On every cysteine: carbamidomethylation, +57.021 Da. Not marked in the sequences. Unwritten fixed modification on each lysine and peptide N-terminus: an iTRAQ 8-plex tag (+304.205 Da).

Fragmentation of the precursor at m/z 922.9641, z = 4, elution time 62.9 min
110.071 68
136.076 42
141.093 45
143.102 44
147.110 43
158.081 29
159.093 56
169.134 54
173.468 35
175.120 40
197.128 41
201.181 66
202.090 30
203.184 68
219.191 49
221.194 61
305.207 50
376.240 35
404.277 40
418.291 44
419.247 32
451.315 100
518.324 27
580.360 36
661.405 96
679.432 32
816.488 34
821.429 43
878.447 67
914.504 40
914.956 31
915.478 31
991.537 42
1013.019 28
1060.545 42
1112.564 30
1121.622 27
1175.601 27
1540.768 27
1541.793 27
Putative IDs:
1) NVTSDGISLTWDAPVYDGGSEVTGFHVEK | very likely, 90%
Formula: C150[13C]14H250N40[15N]2O54 | Theoretical neutral mass: 3687.8518 Da | Error: -6.6 ppm | Matched intensity: 38% | Backbone bonds with an ion: 11 of 28 | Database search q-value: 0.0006 | Precursor neutral mass: 3687.827 Da | Peptide ends: one end was not made by the enzyme
Peak identities: y(1) = 451.315, y(2) = 580.360, y(3) = 679.432, y(4) = 816.488, y(7) = 1121.622, y(14)++ = 914.956, y(16)++ = 1013.019, b(2) = 518.324, b(5) = 821.429, b(6) = 878.447, b(7) = 991.537, b(8)-H2O = 1060.545, H immonium = 110.071, Y immonium = 136.076, W immonium = 159.093

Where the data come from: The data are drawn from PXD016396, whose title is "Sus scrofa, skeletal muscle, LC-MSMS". The sample is from Sus scrofa domesticus. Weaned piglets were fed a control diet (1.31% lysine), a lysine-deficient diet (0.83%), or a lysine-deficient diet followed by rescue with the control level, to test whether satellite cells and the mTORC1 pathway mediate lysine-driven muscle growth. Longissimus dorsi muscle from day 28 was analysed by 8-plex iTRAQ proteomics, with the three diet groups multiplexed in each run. Sample details: run type: fraction series; strain: Duroc x Landrace x Large White crossbred; material: longissimus dorsi skeletal muscle; multiplexed diets: control (1.31% lysine), lysine deficiency (0.83% lysine), lysine rescue, pooled reference; fraction: 14. The protease used was trypsin. The measurements used Orbitrap Fusion as the mass spectrometer and HCD for fragmentation.